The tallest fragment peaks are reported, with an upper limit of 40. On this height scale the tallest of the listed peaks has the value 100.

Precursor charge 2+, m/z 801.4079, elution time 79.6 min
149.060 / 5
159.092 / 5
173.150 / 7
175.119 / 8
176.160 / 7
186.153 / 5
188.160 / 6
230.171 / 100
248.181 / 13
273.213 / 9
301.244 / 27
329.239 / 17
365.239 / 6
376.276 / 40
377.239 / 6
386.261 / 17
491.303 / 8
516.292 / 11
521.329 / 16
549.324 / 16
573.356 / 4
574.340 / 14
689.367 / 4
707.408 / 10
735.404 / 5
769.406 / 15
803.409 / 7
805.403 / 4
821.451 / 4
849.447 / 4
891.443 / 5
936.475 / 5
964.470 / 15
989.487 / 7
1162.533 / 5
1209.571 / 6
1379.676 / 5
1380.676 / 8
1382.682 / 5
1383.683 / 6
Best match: [TMT6plex]-VGYWNDM[Oxidation]DK[TMT6plex] [99%]
Theoretical neutral mass: 1600.7961 Da | Precursor mass error: +3.2 ppm | Order not shown by the fragments: none
Ion assignments:
149.060 / 5 [?]
159.092 / 5 [immonium W]
173.150 / 7 [?]
175.119 / 8 [?]
176.160 / 7 [?]
186.153 / 5 [?]
188.160 / 6 [?]
230.171 / 100 [cleaved tag]
248.181 / 13 [?]
273.213 / 9 [?]
301.244 / 27 [a1]
329.239 / 17 [b1]
365.239 / 6 [?]
376.276 / 40 [y1]
377.239 / 6 [?]
386.261 / 17 [b2]
491.303 / 8 [y2]
516.292 / 11 [?]
521.329 / 16 [a3]
549.324 / 16 [b3]
573.356 / 4 [?]
574.340 / 14 [y3-CH4SO]
689.367 / 4 [y4-CH4SO]
707.408 / 10 [a4]
735.404 / 5 [b4]
769.406 / 15 [precursor-CH4SO(2+)]
803.409 / 7 [y5-CH4SO]
805.403 / 4 [?]
821.451 / 4 [a5]
849.447 / 4 [b5]
891.443 / 5 [?]
936.475 / 5 [a6]
964.470 / 15 [b6]
989.487 / 7 [y6-CH4SO]
1162.533 / 5 [b8-CH4SO]
1209.571 / 6 [y8-CH4SO]
1379.676 / 5 [?]
1380.676 / 8 [?]
1382.682 / 5 [?]
1383.683 / 6 [?]

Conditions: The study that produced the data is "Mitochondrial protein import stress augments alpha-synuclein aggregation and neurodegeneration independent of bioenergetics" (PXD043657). The sample is from Mus musculus. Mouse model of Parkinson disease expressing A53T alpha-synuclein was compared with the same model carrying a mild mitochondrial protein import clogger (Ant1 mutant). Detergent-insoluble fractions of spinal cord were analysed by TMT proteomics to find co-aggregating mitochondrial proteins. Proteolysis: trypsin. Analysis was carried out on Orbitrap Fusion Lumos.